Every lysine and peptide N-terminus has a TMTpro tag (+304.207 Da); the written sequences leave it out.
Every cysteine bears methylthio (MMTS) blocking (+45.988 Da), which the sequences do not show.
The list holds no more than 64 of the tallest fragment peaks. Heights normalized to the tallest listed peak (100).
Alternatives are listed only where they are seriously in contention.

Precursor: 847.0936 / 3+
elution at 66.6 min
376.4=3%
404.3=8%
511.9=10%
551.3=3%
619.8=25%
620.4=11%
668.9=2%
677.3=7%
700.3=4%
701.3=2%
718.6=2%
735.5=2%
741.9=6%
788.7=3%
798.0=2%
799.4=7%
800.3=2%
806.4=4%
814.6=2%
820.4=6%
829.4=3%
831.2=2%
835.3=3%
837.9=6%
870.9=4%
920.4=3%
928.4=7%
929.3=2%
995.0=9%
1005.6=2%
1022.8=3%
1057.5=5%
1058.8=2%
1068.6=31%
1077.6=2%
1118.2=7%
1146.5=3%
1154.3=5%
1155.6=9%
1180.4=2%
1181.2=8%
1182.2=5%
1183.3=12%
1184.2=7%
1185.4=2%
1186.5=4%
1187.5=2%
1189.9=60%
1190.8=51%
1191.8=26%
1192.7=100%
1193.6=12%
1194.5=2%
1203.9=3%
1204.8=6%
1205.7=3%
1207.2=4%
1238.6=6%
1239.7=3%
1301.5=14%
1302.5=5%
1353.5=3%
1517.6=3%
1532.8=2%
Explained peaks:
ion	m/z
y3 +QKR	735.5
y6 2+ +SSL	511.9
y8 +SE	1238.6
y8 2+	619.8
y9 2+ +D	677.3
y10 2+ +E	741.9
y11 2+ +E	806.4
y12 2+ +E	870.9
y13 2+ +V	920.4
y14 2+ +C	995.0
y15 2+ +F	1068.6
b1 +V	404.3
b2 +F	551.3
b3 +C	700.3
b4 +V	799.4
b5 +E	928.4
b6 +E	1057.5
b7 +E	1186.5
b8 +D	1301.5
b10 +SE	1517.6
b15 2+	1183.3
y6-NH3	1005.6
b3 isotope	701.3
b4 isotope	800.3
b5 isotope	929.3
b7 isotope	1187.5
y8 isotope	1239.7
b8 isotope	1302.5
Best candidate: VFCVEEEDSESSLQKR (99%)
Chemical formula: C95[13C]14H177N23[15N]4O37S2; Bonds covered: 11 of 15; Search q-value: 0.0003; Observed mass: 2538.259 Da; Order not fixed by the main ion series: S9-E10, S11-L13, Q14-K15

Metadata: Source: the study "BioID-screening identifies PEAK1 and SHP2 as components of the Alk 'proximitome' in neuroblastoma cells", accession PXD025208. Species of origin: Homo sapiens. Experimental condition: strain: neuroblastoma cell line expressing inducible ALK-BirA*; material: cells; extract: streptavidin pull-down of biotinylated proteins. Enzyme used for proteolysis: trypsin. The measurements used Orbitrap Fusion Lumos as the mass spectrometer and CID for fragmentation. Fragment tolerance: 0.5 m/z.